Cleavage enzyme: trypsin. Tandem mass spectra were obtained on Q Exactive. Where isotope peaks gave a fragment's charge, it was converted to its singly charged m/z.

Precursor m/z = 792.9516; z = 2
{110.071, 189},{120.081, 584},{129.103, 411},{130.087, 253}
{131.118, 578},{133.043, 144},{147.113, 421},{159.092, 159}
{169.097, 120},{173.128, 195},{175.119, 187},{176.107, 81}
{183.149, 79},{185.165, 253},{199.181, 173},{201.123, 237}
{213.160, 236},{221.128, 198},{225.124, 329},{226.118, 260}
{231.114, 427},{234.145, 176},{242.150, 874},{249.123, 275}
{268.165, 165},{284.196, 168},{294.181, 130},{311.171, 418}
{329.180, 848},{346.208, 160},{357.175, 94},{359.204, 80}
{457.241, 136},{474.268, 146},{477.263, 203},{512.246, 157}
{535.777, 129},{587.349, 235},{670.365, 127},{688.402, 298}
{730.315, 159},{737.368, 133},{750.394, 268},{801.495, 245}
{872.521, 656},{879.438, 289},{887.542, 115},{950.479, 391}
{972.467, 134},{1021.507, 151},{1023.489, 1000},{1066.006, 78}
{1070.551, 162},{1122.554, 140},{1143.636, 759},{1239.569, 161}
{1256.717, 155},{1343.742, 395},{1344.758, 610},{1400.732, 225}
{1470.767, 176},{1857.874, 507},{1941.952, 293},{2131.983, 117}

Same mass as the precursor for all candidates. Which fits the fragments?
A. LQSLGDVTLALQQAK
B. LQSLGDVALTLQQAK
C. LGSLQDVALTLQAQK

B = LQSLGDVALTLQQAK. Totals of matched b and y ions: 10 for A, 12 for B and 7 for C.

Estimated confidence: confident, 99%
Fragment matches: y(1) (147.113); y(3) (346.208); y(4) (474.268); y(5) (587.349); y(6) (688.402); y(7) (801.495); y(8) (872.521); y(11) (1143.636); y(12) (1256.717); y(13) (1343.742); b(2) (242.150); b(3) (329.180); y(1)-H2O (129.103); y(1)-NH3 (130.087); y(2)-NH3 (201.123); y(4)-NH3 (457.241); b(2)-NH3 (225.124); b(3)-H2O (311.171); internal VAL (284.196)